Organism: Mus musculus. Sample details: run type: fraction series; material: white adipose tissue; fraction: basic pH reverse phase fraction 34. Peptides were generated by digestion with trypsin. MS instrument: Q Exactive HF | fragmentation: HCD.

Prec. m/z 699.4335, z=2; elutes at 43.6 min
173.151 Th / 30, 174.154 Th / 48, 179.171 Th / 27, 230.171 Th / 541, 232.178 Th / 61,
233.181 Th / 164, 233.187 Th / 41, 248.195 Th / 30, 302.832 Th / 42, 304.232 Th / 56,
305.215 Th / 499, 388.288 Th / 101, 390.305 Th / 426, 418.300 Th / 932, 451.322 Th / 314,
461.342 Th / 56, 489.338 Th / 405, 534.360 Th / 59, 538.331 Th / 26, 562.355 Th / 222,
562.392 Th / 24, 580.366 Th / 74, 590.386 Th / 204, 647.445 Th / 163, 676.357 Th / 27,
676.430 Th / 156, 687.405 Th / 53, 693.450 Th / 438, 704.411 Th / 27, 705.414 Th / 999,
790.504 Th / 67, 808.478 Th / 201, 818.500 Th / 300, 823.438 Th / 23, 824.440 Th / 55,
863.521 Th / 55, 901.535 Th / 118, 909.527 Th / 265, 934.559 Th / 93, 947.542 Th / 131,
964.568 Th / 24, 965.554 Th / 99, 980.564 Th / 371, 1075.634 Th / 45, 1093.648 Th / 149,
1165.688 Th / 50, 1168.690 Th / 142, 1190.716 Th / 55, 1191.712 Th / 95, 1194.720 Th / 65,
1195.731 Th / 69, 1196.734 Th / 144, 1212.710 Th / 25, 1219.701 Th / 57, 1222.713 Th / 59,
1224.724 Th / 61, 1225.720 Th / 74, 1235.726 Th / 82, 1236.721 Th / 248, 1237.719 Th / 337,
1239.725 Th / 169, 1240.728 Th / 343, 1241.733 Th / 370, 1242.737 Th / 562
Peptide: (+304.21)-LATDLEK(+304.21) (75%); or other (25%)
Observed mass: 1396.852 Da
Ions assigned: tag ion = 305.215 | a1+ = 390.305 | b1+ = 418.300 | y1+ = 451.322 | a2+ = 461.342 | b2+ = 489.338 | y2-H2O+ = 562.355 | a3+ = 562.392 | y2+ = 580.366 | b3+ = 590.386 | y3-NH3+ = 676.430 | b4-H2O+ = 687.405 | y3+ = 693.450 | b4+ = 705.414 | a5+ = 790.504 | y4+ = 808.478 | b5+ = 818.500 | y5+ = 909.527 | b6+ = 947.542 | y6+ = 980.564